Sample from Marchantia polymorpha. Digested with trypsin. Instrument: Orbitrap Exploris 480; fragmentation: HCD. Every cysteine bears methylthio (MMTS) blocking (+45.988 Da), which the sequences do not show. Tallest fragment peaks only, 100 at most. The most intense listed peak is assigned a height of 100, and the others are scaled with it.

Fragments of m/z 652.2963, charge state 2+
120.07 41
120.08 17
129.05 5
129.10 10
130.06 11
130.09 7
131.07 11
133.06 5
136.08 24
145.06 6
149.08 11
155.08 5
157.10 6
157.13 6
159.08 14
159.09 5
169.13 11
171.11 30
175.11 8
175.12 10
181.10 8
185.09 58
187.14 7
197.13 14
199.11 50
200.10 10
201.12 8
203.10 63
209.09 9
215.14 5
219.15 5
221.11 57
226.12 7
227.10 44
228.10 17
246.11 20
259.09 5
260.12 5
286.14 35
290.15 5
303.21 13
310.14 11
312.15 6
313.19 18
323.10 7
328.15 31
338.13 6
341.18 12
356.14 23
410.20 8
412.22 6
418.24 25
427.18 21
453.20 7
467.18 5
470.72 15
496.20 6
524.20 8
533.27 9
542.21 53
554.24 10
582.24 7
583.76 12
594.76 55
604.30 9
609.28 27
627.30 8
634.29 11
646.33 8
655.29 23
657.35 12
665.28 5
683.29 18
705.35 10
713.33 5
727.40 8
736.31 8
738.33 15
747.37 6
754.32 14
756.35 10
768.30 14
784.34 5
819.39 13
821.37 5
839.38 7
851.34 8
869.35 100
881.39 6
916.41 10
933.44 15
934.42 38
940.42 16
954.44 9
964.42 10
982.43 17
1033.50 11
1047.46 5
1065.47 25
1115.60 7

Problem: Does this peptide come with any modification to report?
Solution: Modifications to report: none.

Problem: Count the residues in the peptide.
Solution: Number of residues: 12.

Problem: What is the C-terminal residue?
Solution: Threonine (T).

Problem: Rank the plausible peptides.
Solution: TPEPEEADLTTT
ID confidence: 99%
Runners-up: none in contention

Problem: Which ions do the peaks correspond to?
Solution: 120.07 is y1 | 171.11 is a2 | 181.10 is b2-18 | 199.11 is b2 | 203.10 is y2-18 | 221.11 is y2 | 310.14 is b3-18 | 328.15 is b3 | 338.13 is internal-EPE-18 | 356.14 is internal-EPE | 427.18 is internal-PEEA | 453.20 is internal-PEPE | 542.21 is internal-PEEAD | 554.24 is b5 | 582.24 is internal-PEPEE | 655.29 is a6 | 665.28 is b6-18 | 683.29 is b6 | 736.31 is b7-18 | 754.32 is b7 | 851.34 is b8-18 | 869.35 is b8 | 954.44 is a9 | 964.42 is b9-18 | 982.43 is b9 | 1065.47 is b10-18

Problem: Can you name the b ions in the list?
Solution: b2, b3, b5, b6, b7, b8 and b9.

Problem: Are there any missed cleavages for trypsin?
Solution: Count: 0.

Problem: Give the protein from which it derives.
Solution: Protein kinase domain-containing protein (AXG93_406s1640, A0A176VEG7), residues 855 to 866 (not unique: other genes encoding it, 1).

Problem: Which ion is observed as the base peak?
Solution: It is b8 at m/z 869.35: the first 8 residues (TPEPEEAD), charge 1+.